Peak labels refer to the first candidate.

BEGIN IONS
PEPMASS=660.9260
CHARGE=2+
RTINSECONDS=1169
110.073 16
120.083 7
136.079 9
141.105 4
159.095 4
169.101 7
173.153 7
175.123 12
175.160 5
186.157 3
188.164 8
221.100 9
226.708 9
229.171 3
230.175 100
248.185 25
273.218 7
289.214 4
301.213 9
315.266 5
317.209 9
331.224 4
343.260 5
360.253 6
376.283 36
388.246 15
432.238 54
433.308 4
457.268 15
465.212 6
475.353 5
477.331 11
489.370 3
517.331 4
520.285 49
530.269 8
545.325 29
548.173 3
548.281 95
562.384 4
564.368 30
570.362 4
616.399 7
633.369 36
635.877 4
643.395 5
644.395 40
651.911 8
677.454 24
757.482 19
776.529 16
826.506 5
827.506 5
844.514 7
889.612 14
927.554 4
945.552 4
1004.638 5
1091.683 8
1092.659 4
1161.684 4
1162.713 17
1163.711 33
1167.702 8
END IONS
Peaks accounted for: 376.28 = y(1) +K[TMT6plex], 477.33 = y(2) +T, 564.37 = y(3) +S, 677.45 = y(4) +I, 776.53 = y(5) +V, 889.61 = y(6) +I, 1004.64 = y(7) +D, 317.21 = b(1) +[TMT6plex]-S, 432.24 = b(2) +D, 545.33 = b(3) +I, 644.40 = b(4) +V, 757.48 = b(5) +I, 844.51 = b(6) +S, 826.51 = b(6)-18, 927.55 = b(7)-18, 289.21 = a(1), 517.33 = a(3), 616.40 = a(4), 230.18 = cleaved tag
Best hit: [TMT6plex]-SDIVISTK[TMT6plex] (near certain)
Molecular formula: C53[13C]8H107N11[15N]2O18
Theoretical neutral mass: 1319.8066 Da
Mass error: +23.3 ppm
Matched intensity: 45%
Source protein: Probable voltage-gated potassium channel subunit beta (KAB1, O23016)
Position in protein: 75-82
Organism: Arabidopsis thaliana
Order taken from the database: none

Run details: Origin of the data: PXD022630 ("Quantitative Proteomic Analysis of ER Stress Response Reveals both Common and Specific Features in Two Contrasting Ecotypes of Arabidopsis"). Sample origin: Arabidopsis thaliana. Whole 9-day-old seedlings treated 12 h with 5 µg/mL tunicamycin or untreated; urea lysis, TCA precipitation, trypsin digestion, TMT labelling, high-pH reverse-phase fractionation, nanoLC-MS/MS on Q Exactive Plus. The sample: material: whole seedlings. The proteins were cleaved with trypsin. Fragmentation type: HCD.